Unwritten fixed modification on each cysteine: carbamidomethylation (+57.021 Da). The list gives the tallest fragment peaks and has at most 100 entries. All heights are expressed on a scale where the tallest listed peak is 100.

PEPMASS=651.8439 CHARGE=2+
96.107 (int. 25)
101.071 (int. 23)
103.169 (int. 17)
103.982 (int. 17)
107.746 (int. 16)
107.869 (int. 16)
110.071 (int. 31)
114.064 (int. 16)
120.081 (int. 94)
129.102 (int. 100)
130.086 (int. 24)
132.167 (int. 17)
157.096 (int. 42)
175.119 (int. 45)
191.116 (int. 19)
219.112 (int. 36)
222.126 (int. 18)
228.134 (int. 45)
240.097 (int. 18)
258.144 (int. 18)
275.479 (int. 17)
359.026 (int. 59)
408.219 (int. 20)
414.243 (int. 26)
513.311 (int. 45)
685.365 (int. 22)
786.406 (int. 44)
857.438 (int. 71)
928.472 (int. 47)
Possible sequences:
  GVAFAATGDVPAAR, confident, 99%
Monoisotopic mass: 1301.6728 Da
Backbone bonds with an ion: 9 of 13
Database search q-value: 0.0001
Taxon: Aspergillus brasiliensis
Order not fixed by the main ion series: G1-V2, G8-D9, P11-A13
Fragment annotation:
imm(F): 120.081
a2: 129.102
b2: 157.096
y1: 175.119
internal-AF-CO: 191.116
internal-AF: 219.112
b3: 228.134
y4: 414.243
y5: 513.311
y7: 685.365
y8: 786.406
y9: 857.438
y10: 928.472

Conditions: Organism(s): Aspergillus brasiliensis CBS 101740. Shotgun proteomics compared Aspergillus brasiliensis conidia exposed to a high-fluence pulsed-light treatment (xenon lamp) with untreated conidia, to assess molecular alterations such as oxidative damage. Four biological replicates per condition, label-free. The sample: strain: CBS 101740; material: conidia; treatment: pulsed light; dose: 1.24 J/cm2. Digestion was done with trypsin. Instrument: Q Exactive HF.